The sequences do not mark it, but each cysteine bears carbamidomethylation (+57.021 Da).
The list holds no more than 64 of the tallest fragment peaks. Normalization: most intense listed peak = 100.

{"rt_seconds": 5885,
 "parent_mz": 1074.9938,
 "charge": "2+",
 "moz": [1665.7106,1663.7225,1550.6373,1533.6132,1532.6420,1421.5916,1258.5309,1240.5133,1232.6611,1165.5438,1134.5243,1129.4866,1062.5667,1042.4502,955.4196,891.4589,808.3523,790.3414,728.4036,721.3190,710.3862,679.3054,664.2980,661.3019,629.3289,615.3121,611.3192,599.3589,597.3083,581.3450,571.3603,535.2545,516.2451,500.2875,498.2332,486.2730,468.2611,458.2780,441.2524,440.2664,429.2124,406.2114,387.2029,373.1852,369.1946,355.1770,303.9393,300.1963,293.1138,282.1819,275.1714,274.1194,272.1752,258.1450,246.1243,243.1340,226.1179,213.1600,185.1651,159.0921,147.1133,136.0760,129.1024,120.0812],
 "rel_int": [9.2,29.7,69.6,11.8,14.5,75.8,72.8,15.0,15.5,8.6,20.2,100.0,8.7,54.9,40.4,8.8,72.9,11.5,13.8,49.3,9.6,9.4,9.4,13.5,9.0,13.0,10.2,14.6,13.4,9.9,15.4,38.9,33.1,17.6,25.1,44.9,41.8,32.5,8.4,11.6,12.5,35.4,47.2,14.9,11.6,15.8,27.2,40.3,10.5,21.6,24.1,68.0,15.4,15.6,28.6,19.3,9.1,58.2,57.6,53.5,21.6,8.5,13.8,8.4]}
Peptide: IVSWLEYESSFSGEEMQK (confidence 99%)
PTMs: none
Matched intensity: 86%
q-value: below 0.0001
Measured neutral mass: 2147.973 Da
Order not shown by the fragments: I1-V2
Labelled peaks: 120.0812 is Imm-F | 129.1024 is y1-H2O | 136.0760 is Imm-Y | 147.1133 is y1 | 159.0921 is Imm-W | 185.1651 is a2 | 213.1600 is b2 | 243.1340 is int(LE) | 246.1243 is int(SW-CO) | 258.1450 is y2-NH3 | 274.1194 is int(SW) | 275.1714 is y2 | 282.1819 is b3-H2O | 293.1138 is int(EY) | 300.1963 is b3 | 355.1770 is int(VSW-H2O) | 369.1946 is int(SWL-H2O) | 373.1852 is int(VSW) | 387.2029 is int(SWL) | 406.2114 is y3 | 429.2124 is int(WLE) | 458.2780 is a4 | 468.2611 is b4-H2O | 486.2730 is b4 | 516.2451 is int(SWLE) | 535.2545 is y4 | 571.3603 is a5 | 581.3450 is b5-H2O | 599.3589 is b5 | 664.2980 is y5 | 710.3862 is b6-H2O | 721.3190 is y6 | 728.4036 is b6 | 790.3414 is y7-H2O | 808.3523 is y7 | 891.4589 is b7 | 955.4196 is y8 | 1042.4502 is y9 | 1129.4866 is y10 | 1240.5133 is y11-H2O | 1258.5309 is y11 | 1421.5916 is y12 | 1532.6420 is y13-H2O | 1533.6132 is y13-NH3 | 1550.6373 is y13 | 1663.7225 is y14

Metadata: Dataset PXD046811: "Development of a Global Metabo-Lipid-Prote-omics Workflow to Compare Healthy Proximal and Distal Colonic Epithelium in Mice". The material is from Mus musculus. Conditions of this sample: genotype: wild type; health: healthy. Proteins were proteolysed with trypsin. Run on Q Exactive HF-X, fragmented with HCD.